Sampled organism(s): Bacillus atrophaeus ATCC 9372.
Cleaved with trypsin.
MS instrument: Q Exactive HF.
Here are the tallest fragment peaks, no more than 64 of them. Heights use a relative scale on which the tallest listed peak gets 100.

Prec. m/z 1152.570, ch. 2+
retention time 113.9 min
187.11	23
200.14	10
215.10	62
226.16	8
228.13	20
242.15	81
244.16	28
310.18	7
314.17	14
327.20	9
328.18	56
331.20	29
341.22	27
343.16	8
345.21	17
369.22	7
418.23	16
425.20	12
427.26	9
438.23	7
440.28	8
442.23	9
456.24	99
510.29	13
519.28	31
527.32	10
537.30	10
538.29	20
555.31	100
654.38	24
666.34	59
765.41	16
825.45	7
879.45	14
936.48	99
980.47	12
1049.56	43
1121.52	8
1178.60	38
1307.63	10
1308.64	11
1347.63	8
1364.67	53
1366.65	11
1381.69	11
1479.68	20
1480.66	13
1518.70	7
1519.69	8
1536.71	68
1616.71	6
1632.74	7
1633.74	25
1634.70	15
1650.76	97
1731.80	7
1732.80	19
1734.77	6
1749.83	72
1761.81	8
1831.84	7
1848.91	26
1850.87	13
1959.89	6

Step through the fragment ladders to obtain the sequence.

A neutral mass of 2303.125 Da follows from the precursor at m/z 1152.570 with charge 2+.

We read the y series from the C-terminus, starting from water plus a proton (19.018):
y2 244.16: +225.14 = a gap that fits K + P (order open)
y3 331.20: +87.04 = S
y4 418.23: +87.03 = S
y5 519.28: +101.05 = T
y6 666.34: +147.06 = F
y7 765.41: +99.07 = V
y8 879.45: +114.04 = N
y9 936.48: +57.03 = G
y10 1049.56: +113.08 = L/I
y11 1178.60: +129.04 = E
y? 1364.67: +186.07 = a gap that fits W, or A + D, or E + G (order open)
y? 1479.68: +115.01 = D
y? 1536.71: +57.03 = G
y? 1650.76: +114.05 = N
y? 1749.83: +99.07 = V
From: last y ion; to: whole peptide (MH+); difference: 554.30 = an unassigned stretch

Here is the b series, read from the N-terminus and starting from a proton (1.007):
b2 215.10: +214.09 = a gap that fits D + V (order open)
b3 328.18: +113.08 = L/I
b4 456.24: +128.06 = Q
b5 555.31: +99.07 = V
b6 654.38: +99.07 = V
b8 825.45: +171.07 = a gap that fits G + N (order open)

Sequence with mass gaps: {214.09}LQVVNGD{186.07}ELGNVFTSS{225.14}. L is written for L/I.

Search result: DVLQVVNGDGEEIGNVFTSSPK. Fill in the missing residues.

- DV: calculated 214.095, observed 214.09
- GE: calculated 186.064, observed 186.07
- PK: calculated 225.148, observed 225.14
Calculated mass 2303.128 Da; observed 2303.125 Da.

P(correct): 99%
Labelled peaks: 187.11 a2 | 200.14 int(QV-CO) | 215.10 b2 | 226.16 y2-H2O | 228.13 int(QV) | 242.15 int(LQ) | 244.16 y2 | 310.18 b3-H2O | 314.17 y3-NH3 | 327.20 int(QVV) | 328.18 b3 | 331.20 y3 | 341.22 int(VLQ) | 418.23 y4 | 438.23 b4-H2O | 440.28 int(VLQV) | 456.24 b4 | 519.28 y5 | 527.32 a5 | 537.30 b5-H2O | 538.29 b5-NH3 | 555.31 b5 | 654.38 b6 | 666.34 y6 | 765.41 y7 | 825.45 b8 | 879.45 y8 | 936.48 y9 | 980.47 b10-NH3 | 1049.56 y10 | 1178.60 y11 | 1347.63 y13-NH3 | 1364.67 y13 | 1479.68 y14 | 1518.70 y15-H2O | 1519.69 y15-NH3 | 1536.71 y15 | 1632.74 y16-H2O | 1633.74 y16-NH3 | 1650.76 y16 | 1731.80 y17-H2O | 1732.80 y17-NH3 | 1749.83 y17